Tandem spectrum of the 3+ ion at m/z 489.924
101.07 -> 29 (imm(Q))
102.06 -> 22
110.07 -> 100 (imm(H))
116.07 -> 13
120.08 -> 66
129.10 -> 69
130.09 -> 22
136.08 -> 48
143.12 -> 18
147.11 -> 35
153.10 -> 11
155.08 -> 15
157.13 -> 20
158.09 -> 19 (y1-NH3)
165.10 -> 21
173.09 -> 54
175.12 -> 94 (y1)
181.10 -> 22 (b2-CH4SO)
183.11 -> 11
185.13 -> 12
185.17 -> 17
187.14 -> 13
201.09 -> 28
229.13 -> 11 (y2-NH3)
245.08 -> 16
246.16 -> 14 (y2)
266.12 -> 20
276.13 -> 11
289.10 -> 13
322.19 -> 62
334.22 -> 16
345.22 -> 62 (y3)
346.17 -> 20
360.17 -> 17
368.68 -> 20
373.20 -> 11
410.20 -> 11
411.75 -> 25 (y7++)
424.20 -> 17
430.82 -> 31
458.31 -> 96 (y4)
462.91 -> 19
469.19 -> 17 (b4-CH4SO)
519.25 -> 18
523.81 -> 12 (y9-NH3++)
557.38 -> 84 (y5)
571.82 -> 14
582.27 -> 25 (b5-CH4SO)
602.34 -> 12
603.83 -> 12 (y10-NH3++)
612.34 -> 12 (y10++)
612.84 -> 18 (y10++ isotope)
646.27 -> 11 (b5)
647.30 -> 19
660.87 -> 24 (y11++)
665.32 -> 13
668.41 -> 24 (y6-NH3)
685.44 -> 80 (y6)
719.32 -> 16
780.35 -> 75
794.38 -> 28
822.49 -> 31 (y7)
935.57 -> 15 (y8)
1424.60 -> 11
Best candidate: M[Oxidation]PC[Carbamidomethyl]QLHQVIVAR
ID confidence: very high
Mods: oxidation on M1 and carbamidomethylation on C3
Theoretical neutral mass: 1466.7486 Da
Cleavages seen: 10 of 11
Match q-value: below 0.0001
Measured neutral mass: 1466.750 Da
Order not fixed by the main ion series: C3-Q4

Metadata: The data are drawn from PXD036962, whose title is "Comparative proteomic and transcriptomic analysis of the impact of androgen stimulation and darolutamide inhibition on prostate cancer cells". Sample from Homo sapiens. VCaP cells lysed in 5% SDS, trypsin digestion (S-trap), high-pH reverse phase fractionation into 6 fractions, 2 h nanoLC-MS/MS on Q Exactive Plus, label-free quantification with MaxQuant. Conditions of this sample: strain: VCaP; material: prostate cancer cell line. The sample was digested using trypsin. Mass spectrometer Q Exactive Plus, fragmentation HCD.